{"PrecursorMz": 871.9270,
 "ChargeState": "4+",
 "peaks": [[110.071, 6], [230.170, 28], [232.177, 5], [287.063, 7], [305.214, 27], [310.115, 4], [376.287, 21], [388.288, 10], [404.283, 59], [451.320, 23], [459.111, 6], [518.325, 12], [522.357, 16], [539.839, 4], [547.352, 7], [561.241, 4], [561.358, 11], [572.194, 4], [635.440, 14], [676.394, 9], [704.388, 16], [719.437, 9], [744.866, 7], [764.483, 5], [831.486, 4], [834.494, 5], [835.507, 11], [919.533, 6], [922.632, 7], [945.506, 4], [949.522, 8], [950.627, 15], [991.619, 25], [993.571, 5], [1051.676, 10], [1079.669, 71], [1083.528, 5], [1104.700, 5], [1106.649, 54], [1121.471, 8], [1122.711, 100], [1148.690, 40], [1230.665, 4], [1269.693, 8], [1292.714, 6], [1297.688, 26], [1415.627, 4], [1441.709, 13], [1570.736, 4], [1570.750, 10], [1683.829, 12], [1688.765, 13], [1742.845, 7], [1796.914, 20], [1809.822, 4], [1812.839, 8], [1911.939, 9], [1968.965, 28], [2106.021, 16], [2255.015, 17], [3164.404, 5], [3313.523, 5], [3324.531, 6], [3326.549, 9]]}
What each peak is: 451.320 is y1, 522.357 is y2, 635.440 is y3, 764.483 is y4, 991.619 is y6, 1106.649 is y7, 1292.714 is y9, 1441.709 is y10, 1570.750 is y11, 1683.829 is y12, 1796.914 is y13, 1911.939 is y14, 1968.965 is y15, 2106.021 is y16, 2255.015 is y17, 404.283 is b1, 518.325 is b2, 950.627 is b3, 1079.669 is b4, 1230.665 is b5, 1688.765 is b9, 376.287 is a1, 922.632 is a3, 1051.676 is a4, 1742.845 is parent++, 287.063 is internal-C[+45.9877]H, 310.115 is internal-HGD, 459.111 is internal-C[+45.9877]HGD, 547.352 is internal-NK[+304.2071], 676.394 is internal-NK[+304.2071]E, 110.071 is Imm-H, 305.214 is intact tag
Possible peptides:
1. [+304.2071]-VNK[+304.2071]EC[+47.9847]C[+45.9877]HGDLLEC[+45.9877]ADDRAELAK[+304.2071] [low, 40%]
Precursor neutral mass: 3483.679 Da

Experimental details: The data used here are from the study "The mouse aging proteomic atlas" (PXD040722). The sample was obtained from Mus musculus. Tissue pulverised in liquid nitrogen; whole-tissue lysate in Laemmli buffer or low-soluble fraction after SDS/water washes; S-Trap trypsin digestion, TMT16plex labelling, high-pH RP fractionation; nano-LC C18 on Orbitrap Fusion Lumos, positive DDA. Recorded for this sample: strain: C57BL/6J; genotype: wild type; mixed in run: ages 6, 15, 24 and 30 months. Digestion enzyme: trypsin. Acquisition was done on Orbitrap Fusion Lumos.